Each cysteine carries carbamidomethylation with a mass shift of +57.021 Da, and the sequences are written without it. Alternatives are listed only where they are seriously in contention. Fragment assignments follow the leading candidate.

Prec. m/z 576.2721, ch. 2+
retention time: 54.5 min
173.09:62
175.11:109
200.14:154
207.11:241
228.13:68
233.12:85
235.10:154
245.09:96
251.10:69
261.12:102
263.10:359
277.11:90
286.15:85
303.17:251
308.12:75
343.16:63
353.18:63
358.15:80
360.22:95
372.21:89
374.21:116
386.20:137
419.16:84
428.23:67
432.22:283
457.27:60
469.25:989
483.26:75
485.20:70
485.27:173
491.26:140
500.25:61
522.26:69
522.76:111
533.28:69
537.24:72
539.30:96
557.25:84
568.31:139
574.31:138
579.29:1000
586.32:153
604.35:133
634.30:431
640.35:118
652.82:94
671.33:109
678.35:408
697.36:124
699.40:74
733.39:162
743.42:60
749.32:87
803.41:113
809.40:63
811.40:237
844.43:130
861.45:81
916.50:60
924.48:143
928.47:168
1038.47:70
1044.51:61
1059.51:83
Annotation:
303.17 y3 +AGR
432.22 y4 +E
579.29 y5 +F
678.35 y6 +V
809.40 y7 +M
1038.47 y10 +DGG
343.16 b4
286.15 y3-17
Assignment: LDGGMVFEAGR (very likely)
Mods: none; Matched intensity: 23%; Bond coverage: 6 of 10; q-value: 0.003; Residues whose order the peaks leave open: D2-G4, A9-R11

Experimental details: The digest was prepared with trypsin. Measured on impact II.